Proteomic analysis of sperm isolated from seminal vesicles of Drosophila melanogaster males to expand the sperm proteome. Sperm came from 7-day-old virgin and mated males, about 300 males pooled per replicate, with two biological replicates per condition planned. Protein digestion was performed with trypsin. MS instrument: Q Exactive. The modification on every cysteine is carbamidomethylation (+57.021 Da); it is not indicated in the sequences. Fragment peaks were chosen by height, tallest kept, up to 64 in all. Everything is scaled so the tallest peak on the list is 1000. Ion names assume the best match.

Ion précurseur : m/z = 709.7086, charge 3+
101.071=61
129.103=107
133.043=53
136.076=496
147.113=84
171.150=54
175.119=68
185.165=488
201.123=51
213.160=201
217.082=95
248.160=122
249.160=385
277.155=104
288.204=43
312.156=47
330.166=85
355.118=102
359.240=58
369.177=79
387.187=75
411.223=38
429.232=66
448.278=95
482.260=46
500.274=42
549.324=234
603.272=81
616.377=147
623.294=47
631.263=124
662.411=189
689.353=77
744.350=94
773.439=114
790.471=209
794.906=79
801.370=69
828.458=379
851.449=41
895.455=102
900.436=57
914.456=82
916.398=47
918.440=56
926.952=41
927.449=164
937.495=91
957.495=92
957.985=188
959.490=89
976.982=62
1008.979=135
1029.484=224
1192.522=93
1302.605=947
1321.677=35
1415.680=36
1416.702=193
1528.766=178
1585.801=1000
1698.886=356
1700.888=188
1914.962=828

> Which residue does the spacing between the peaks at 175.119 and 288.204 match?
With a residue mass of 113.084, leucine or isoleucine (L/I) matches the gap of 113.085.

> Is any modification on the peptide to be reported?
No.

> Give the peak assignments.
m/z 175.12: y1 +R
m/z 288.20: y2 +L
m/z 359.24: y3 +A
m/z 616.38: y5 +KE
m/z 828.46: y7 +PD
m/z 957.50: y8 +E
m/z 623.29: y10^2 +CQ
m/z 1302.61: y11 +G
m/z 1528.77: y13 +IL
m/z 1585.80: y14 +G
m/z 1698.89: y15 +L
m/z 1914.96: y17 +SE
m/z 957.99: y17^2
m/z 213.16: b2 +VL
m/z 429.23: b4 +SE
m/z 411.22: b4-18
m/z 185.17: a2
m/z 201.12: internal-LS
m/z 217.08: internal-SE
m/z 312.16: internal-LSE-18
m/z 330.17: internal-LSE
m/z 387.19: internal-SELG
m/z 101.07: Imm-Q
m/z 133.04: Imm-C(cam)

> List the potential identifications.
* VLSELGILGCQEPDKEALR	99%
Apparently also in the isolation window: IYCGHIGVEYM[Oxidation]QITSLTK (3+, m/z 710.35): y1 147.11, y2 248.16, b2 277.16, y4 448.28, y5 549.32, b5 631.26, y6 662.41, b6 744.35, y7 790.47, b7 801.37, b8 900.44, b9 1029.48